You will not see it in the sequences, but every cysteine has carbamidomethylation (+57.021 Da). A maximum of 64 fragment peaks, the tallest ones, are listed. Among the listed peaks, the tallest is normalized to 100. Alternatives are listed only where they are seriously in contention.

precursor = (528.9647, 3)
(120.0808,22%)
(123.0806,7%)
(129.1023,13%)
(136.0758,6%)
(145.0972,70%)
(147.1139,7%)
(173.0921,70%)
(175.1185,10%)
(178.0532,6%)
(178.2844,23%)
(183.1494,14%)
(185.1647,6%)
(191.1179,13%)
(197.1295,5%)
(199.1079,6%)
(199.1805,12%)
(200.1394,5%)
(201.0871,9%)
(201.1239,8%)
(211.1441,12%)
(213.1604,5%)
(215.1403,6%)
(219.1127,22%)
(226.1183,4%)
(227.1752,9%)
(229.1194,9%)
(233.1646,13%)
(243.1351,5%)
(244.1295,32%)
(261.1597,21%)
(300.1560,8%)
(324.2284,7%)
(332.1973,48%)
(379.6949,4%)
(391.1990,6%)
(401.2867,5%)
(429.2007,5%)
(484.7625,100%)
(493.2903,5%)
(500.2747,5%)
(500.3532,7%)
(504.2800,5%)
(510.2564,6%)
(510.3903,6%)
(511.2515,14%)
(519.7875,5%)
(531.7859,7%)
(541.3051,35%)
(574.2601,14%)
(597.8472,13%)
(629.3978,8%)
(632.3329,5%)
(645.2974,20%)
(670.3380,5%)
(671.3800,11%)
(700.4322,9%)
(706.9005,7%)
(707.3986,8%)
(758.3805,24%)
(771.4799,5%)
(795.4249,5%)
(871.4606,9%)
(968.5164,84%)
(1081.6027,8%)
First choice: TAAFLLPILAHMMR - 0.99
Calculated mass: 1583.8680 Da; Share of listed intensity explained: 75%; Cleavages seen: 10 of 13; Protein match: ATP-dependent RNA helicase DDX4 (Ddx4, Q61496); Position in protein: 312-325
Interpreted peaks:
(120.0808,22%) immonium F
(123.0806,7%) n/a
(129.1023,13%) n/a
(136.0758,6%) n/a
(145.0972,70%) a2
(147.1139,7%) n/a
(173.0921,70%) b2
(175.1185,10%) y1
(178.0532,6%) n/a
(178.2844,23%) n/a
(183.1494,14%) int. LP-CO
(185.1647,6%) n/a
(191.1179,13%) int. AF-CO
(197.1295,5%) n/a
(199.1079,6%) n/a
(199.1805,12%) int. LL-CO
(200.1394,5%) n/a
(201.0871,9%) n/a
(201.1239,8%) n/a
(211.1441,12%) int. LP
(213.1604,5%) n/a
(215.1403,6%) n/a
(219.1127,22%) int. AF
(226.1183,4%) b3-H2O
(227.1752,9%) int. LL
(229.1194,9%) n/a
(233.1646,13%) int. FL-CO
(243.1351,5%) n/a
(244.1295,32%) b3
(261.1597,21%) int. FL
(300.1560,8%) n/a
(324.2284,7%) int. LLP
(332.1973,48%) int. AFL
(379.6949,4%) y6 2+
(391.1990,6%) b4
(401.2867,5%) n/a
(429.2007,5%) n/a
(484.7625,100%) y8 2+
(493.2903,5%) n/a
(500.2747,5%) n/a
(500.3532,7%) n/a
(504.2800,5%) b5
(510.2564,6%) n/a
(510.3903,6%) n/a
(511.2515,14%) n/a
(519.7875,5%) n/a
(531.7859,7%) n/a
(541.3051,35%) y9 2+
(574.2601,14%) y4
(597.8472,13%) y10 2+
(629.3978,8%) n/a
(632.3329,5%) n/a
(645.2974,20%) y5
(670.3380,5%) n/a
(671.3800,11%) y11 2+
(700.4322,9%) n/a
(706.9005,7%) y12 2+
(707.3986,8%) y12 2+ 13C
(758.3805,24%) y6
(771.4799,5%) n/a
(795.4249,5%) n/a
(871.4606,9%) y7
(968.5164,84%) y8
(1081.6027,8%) y9

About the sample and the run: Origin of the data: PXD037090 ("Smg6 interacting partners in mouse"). The sample analysed here came from Mus musculus. Experimental condition: material: chromatoid body from testis; genotype: control (Smg6 floxed, Ngn3-Cre negative); extract: DDX4 immunoprecipitation (chromatoid body isolation). Cleaved with trypsin. Tandem mass spectra were obtained on LTQ Orbitrap Elite by means of HCD fragmentation.